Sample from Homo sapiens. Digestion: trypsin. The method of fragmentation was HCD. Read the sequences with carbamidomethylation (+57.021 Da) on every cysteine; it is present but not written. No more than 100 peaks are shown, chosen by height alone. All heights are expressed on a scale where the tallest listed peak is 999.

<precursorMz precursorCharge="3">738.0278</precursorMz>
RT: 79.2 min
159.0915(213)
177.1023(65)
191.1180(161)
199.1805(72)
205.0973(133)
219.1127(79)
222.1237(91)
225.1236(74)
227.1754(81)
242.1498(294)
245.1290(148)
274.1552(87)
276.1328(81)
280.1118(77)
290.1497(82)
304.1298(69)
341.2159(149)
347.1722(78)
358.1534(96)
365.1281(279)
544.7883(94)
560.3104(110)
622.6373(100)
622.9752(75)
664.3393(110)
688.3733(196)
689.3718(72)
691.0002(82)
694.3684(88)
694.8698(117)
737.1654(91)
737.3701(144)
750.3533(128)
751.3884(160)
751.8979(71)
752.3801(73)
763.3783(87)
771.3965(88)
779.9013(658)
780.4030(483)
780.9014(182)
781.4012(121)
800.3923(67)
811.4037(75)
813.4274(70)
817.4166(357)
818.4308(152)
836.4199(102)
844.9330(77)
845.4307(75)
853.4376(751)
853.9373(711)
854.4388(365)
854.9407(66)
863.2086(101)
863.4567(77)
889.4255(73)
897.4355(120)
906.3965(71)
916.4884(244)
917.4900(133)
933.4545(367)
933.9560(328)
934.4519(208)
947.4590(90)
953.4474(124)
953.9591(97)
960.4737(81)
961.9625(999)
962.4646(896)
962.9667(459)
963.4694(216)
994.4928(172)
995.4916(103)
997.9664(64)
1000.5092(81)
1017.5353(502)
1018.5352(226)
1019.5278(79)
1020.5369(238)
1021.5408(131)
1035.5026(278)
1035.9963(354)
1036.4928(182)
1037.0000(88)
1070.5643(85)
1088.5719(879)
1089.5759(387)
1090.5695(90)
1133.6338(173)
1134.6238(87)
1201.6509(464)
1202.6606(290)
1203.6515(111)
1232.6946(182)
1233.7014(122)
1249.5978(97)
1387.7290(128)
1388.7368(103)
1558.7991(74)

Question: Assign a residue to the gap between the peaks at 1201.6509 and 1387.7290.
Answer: The separation is 186.0781, consistent with tryptophan (W) at residue mass 186.0793.

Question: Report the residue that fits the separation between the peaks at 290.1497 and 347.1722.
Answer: That is a gap of 57.0225, so it matches glycine (G) (residue mass 57.0215).

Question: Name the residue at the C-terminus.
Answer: K = lysine.

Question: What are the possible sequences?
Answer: AAFGCFGNWLATVEQRQEK 0.99

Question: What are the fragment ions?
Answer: 560.31 (y4), 688.37 (y5), 817.42 (y6), 916.49 (y7), 1017.54 (y8), 1088.57 (y9), 544.79 (y9(2+)), 1201.65 (y10), 1387.73 (y11), 694.37 (y11(2+)), 751.39 (y12(2+)), 1558.80 (y13), 779.90 (y13(2+)), 853.44 (y14(2+)), 933.45 (y15(2+)), 961.96 (y16(2+)), 1035.50 (y17(2+)), 290.15 (b3), 347.17 (b4), 800.39 (y6-NH3), 1000.51 (y8-NH3), 1070.56 (y9-H2O), 771.40 (y13-NH3(2+)), 844.93 (y14-NH3(2+)), 953.45 (y16-NH3(2+)), 177.10 (internal FG-CO), 191.12 (internal AF-CO), 205.10 (internal FG), 219.11 (internal AF), 276.13 (internal AFG), 358.15 (internal GNW), 365.13 (internal FGC), 159.09 (imm. W), 689.37 (y5 iso1), 694.87 (y11(2+) iso1), 780.40 (y13(2+) iso1), 780.90 (y13(2+) iso2), 781.40 (y13(2+) iso3), 845.43 (y14-NH3(2+) iso1), 853.94 (y14(2+) iso1), 854.44 (y14(2+) iso2), 854.94 (y14(2+) iso3), 917.49 (y7 iso1), 933.96 (y15(2+) iso1), 934.45 (y15(2+) iso2), 962.46 (y16(2+) iso1), 962.97 (y16(2+) iso2), 963.47 (y16(2+) iso3), 1018.54 (y8 iso1), 1036.00 (y17(2+) iso1), 1036.49 (y17(2+) iso2), 1037.00 (y17(2+) iso3), 1089.58 (y9 iso1), 1202.66 (y10 iso1), 1388.74 (y11 iso1)

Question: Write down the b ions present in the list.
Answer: b3 and b4.

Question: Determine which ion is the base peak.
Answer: The signal at m/z 961.9625 corresponds to y16(2+), namely the last 16 residues (GCFGNWLATVEQRQEK), charge 2+.

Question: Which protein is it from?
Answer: WD repeat-containing protein 75 (WDR75, Q8IWA0), residues 393 to 411.